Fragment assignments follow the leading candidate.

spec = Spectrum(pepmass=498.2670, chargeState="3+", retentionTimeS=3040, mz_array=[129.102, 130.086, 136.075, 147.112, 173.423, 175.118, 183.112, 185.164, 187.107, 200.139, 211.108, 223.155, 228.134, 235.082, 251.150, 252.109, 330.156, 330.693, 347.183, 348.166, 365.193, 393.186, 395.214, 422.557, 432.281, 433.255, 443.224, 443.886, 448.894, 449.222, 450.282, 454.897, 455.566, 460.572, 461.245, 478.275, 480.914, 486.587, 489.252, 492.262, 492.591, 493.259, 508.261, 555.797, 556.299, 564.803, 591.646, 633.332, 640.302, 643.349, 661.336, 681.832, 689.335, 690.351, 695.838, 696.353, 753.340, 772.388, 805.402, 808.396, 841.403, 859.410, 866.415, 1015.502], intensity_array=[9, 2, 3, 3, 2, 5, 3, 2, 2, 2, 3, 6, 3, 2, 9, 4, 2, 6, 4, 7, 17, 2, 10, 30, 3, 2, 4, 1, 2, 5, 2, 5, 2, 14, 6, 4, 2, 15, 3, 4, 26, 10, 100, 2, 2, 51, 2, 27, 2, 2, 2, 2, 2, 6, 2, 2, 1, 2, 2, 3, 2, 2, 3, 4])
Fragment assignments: 508.261: y8^2, 564.803: y9^2, 422.557: y10^3, 633.332: y10^2, 492.591: p-NH3^3, 365.193: b3, 460.572: y11^3, 395.214: y6^2, 251.150: internal HL, 348.166: b3-NH3, 690.351: y11^2, 223.155: internal HL-CO, 330.693: y5^2, 461.245: b4-NH3, 175.118: y1, 492.262: p-H2O^3, 347.183: b3-H2O, 478.275: b4, 252.109: internal NH, 228.134: b2, 211.108: b2-NH3, 556.299: y9-H2O^2 13C, 450.282: a4, 200.139: a2, 643.349: y5-NH3, 772.388: y6-NH3, 555.797: y9-H2O^2
Peptide call: LNHLPEESIRER - confident, 99%
Mods: none; Monoisotopic mass: 1491.7794 Da; Share of listed intensity explained: 76%; Measured neutral mass: 1491.779 Da

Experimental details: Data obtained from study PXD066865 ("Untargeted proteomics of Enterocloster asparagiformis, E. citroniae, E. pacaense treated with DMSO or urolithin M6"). Sample conditions: material: cell lysate; treatment: vehicle (DMSO); time: 4 h. Protease for the digest: trypsin. Spectra from Orbitrap Fusion.